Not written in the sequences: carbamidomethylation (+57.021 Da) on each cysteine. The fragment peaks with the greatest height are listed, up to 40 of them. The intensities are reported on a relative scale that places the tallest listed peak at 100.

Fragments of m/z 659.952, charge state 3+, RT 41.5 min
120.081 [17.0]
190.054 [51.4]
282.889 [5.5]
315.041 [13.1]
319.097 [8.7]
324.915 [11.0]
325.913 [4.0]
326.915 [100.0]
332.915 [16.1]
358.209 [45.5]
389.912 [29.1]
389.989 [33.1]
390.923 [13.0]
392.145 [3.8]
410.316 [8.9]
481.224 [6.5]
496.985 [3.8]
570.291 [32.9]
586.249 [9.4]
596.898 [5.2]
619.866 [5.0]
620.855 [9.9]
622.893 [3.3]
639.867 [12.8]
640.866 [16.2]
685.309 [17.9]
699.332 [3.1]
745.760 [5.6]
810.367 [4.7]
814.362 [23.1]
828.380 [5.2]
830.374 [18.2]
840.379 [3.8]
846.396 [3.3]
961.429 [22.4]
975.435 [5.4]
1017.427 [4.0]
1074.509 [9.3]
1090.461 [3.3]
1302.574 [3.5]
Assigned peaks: {"y4+": 358.209, "y6+ +PD": 570.291, "y7+ +D": 685.309, "y8+ +E": 814.362, "y9+ +F": 961.429, "y9++": 481.224, "y10+ +L": 1074.509, "y16++": 830.374, "b1+ +(ac)-M(ox)": 190.054, "b2+ +E": 319.097, "b9+": 1017.427, "internal FED": 392.145, "internal PSGSEQ": 586.249, "immonium F": 120.081}
Proposed sequence: (ac)-M(ox)EPSGSEQLFEDPDPGGK
Conf.: 90%
Molecular formula: C83H124N20O34S; Monoisotopic mass: 1976.8310 Da; Matched intensity: 45%; Backbone bonds with an ion: 8 of 17; Organism: Homo sapiens; Order taken from the database: P3-Q8, P13-D14, P15-K18

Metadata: The sample derives from Homo sapiens. Proteins were proteolysed with trypsin. Tandem mass spectra were obtained by HCD.